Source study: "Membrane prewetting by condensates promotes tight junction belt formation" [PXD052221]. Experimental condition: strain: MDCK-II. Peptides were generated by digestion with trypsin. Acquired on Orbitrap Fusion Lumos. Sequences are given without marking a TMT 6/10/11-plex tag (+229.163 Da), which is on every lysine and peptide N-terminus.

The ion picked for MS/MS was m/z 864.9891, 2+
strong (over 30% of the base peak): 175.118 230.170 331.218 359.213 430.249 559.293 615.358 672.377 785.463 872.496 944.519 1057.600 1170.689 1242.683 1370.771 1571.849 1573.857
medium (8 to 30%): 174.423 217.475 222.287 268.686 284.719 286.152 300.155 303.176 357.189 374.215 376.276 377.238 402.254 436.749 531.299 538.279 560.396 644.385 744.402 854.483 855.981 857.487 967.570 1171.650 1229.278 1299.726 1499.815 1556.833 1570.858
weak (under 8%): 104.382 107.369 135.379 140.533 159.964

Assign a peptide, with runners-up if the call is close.
1. EAEILSLEGAIAQR, 99%

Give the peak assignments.
y1 at 175.118, y2 at 303.176, y3 at 374.215, y6 at 615.358, y7 at 744.402, y8 at 857.487, y9 at 944.519, y10 at 1057.600, y11 at 1170.689, y12 at 1299.726, y13 at 1370.771, b1 at 359.213, b2 at 430.249, b3 at 559.293, b4 at 672.377, b5 at 785.463, b6 at 872.496, b9 at 1171.650, b10 at 1242.683, y2-NH3 at 286.152, y3-NH3 at 357.189, b6-H2O at 854.483, b7-H2O at 967.570, a1 at 331.218, a2 at 402.254, a3 at 531.299, a4 at 644.385, parent-H2O++ at 855.981, internal LEG at 300.155, intact tag at 230.170

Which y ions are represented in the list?
y1, y2, y3, y6, y7, y8, y9, y10, y11, y12 and y13.

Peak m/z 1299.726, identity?
At m/z 1299.726: y12, corresponding to the last 12 residues (EILSLEGAIAQR), charge 1+.

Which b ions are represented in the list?
b1, b2, b3, b4, b5, b6, b9 and b10.

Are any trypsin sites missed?
None.